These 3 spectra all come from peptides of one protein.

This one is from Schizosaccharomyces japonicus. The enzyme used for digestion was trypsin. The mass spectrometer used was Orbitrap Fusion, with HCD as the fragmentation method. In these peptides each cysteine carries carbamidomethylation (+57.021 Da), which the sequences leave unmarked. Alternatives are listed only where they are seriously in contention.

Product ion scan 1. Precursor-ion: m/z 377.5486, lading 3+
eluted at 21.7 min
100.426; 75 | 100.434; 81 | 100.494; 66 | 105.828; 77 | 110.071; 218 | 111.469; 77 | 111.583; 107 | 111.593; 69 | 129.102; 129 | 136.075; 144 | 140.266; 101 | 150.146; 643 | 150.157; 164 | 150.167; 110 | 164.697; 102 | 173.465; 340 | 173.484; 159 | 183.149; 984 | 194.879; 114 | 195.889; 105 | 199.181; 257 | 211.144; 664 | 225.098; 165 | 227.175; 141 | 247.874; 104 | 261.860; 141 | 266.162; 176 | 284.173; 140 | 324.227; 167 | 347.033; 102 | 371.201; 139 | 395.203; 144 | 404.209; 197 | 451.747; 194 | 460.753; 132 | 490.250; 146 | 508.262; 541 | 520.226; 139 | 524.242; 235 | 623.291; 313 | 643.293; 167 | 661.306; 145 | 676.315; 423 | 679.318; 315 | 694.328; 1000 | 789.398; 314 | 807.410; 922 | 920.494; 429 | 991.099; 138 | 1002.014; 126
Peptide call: IPLLADHSHK (99%)
Labelled peaks:
* 110.07 = immonium H
* 129.10 = y1-H2O
* 183.15 = a2
* 199.18 = internal LL-CO
* 211.14 = b2
* 225.10 = internal HS
* 227.18 = internal LL
* 266.16 = y2-H2O
* 284.17 = y2
* 324.23 = b3
* 371.20 = y3
* 395.20 = y7-H2O²⁺
* 404.21 = y7²⁺
* 451.75 = y8-H2O²⁺
* 460.75 = y8²⁺
* 490.25 = y4-H2O
* 508.26 = y4
* 623.29 = y5
* 676.32 = y6-H2O
* 694.33 = y6
* 789.40 = y7-H2O
* 807.41 = y7
* 920.49 = y8

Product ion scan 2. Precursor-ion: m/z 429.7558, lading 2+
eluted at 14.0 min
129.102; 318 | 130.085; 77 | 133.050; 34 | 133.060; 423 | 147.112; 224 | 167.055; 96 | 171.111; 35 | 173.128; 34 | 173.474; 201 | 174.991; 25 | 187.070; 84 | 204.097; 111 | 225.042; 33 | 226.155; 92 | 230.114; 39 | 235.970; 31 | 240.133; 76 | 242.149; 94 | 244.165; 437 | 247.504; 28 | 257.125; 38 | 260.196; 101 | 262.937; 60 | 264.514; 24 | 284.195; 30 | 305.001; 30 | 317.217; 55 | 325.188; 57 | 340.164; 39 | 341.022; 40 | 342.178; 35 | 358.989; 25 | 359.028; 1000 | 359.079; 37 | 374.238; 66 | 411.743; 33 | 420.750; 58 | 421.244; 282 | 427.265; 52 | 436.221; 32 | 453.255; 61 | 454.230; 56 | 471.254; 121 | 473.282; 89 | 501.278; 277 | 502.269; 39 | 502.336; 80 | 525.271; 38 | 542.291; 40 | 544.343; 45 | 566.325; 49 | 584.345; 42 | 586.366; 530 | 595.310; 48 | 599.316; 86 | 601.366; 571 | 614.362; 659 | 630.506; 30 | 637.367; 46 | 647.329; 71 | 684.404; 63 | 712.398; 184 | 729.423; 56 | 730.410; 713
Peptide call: KEGGLGGIK (99%)
Labelled peaks:
* 129.10 = y1-H2O
* 130.09 = y1-NH3
* 147.11 = y1
* 240.13 = b2-H2O
* 244.17 = y5²⁺
* 260.20 = y2
* 317.22 = y3
* 374.24 = y4
* 420.75 = precursor-H2O²⁺
* 421.24 = precursor-NH3²⁺
* 542.29 = b6
* 544.34 = y6
* 599.32 = b7
* 601.37 = y7
* 684.40 = a8
* 712.40 = b8
* 730.41 = y8

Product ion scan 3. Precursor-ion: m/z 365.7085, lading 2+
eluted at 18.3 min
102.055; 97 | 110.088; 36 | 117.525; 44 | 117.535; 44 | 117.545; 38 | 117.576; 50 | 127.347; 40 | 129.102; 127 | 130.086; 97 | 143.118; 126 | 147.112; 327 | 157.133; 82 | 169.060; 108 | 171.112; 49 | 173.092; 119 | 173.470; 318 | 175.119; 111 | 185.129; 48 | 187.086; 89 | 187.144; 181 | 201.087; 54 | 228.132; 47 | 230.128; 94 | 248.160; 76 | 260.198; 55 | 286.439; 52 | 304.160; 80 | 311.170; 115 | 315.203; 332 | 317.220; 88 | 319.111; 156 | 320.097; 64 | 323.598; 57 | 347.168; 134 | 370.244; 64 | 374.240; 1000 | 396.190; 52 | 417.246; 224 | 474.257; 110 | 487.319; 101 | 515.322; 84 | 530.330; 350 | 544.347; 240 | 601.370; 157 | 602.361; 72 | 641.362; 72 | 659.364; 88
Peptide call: EGGLGGIK (99%)
Labelled peaks:
* 102.06 = a1
* 129.10 = y1-H2O
* 130.09 = y1-NH3
* 147.11 = y1
* 169.06 = b2-H2O
* 260.20 = y2
* 317.22 = y3
* 374.24 = y4
* 396.19 = b5-H2O
* 487.32 = y5
* 544.35 = y6
* 601.37 = y7

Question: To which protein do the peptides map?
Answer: thioredoxin-dependent peroxiredoxin (tpx1, B6K010).

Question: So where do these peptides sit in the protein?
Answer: KEGGLGGIK (89-97), EGGLGGIK (90-97), IPLLADHSHK (98-107).

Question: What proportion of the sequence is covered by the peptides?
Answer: A total of 19 of 192 residues (10%).